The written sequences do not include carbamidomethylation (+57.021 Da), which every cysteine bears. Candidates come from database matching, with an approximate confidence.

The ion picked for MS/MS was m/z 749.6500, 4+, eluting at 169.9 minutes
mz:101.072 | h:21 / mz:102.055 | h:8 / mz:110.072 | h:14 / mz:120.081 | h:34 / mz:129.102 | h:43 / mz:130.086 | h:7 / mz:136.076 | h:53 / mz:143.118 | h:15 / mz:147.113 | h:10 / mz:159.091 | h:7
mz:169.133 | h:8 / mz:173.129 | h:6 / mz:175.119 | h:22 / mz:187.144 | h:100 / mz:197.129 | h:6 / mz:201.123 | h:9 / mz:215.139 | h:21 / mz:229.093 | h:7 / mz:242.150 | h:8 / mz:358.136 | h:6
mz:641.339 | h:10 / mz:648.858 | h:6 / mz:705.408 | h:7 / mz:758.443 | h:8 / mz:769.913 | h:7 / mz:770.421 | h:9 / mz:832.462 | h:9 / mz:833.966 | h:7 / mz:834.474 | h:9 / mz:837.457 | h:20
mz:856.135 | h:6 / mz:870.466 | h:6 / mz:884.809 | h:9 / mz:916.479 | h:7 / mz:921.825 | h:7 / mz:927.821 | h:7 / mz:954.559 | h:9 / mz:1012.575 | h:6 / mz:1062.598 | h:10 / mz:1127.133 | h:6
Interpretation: TIESANQQTDKLKELYGQVLYRLER
Assignment confidence: fairly confident
Formula: C131H215N37O43
Calculated monoisotopic mass: 2994.5774 Da
Precursor mass error: -2.2 ppm
From protein: Signal recognition particle subunit SRP72 (SRP72, O76094)
Protein positions: 100-124
Precursor neutral mass: 2994.571 Da
Assignments: {"101.072": "imm Q", "102.055": "imm E", "136.076": "imm Y", "175.119": "y1", "187.144": "a2", "197.129": "b2-H2O", "215.139": "b2", "648.858": "y10++", "769.913": "y12++", "770.421": "y12++ isotope", "832.462": "y6-NH3", "833.966": "y13++", "834.474": "y13++ isotope", "884.809": "y22+++", "927.821": "y23+++", "954.559": "y15++", "1062.598": "y17++"}

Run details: The sample was obtained from Homo sapiens. Conditions of this sample: material: peripheral blood mononuclear cells; treatment: inflammatory stimulation plus dexamethasone; extract: nuclear proteins; method: Q Exactive LC-MS/MS. Cleavage enzyme: trypsin. How were the ions fragmented? By HCD.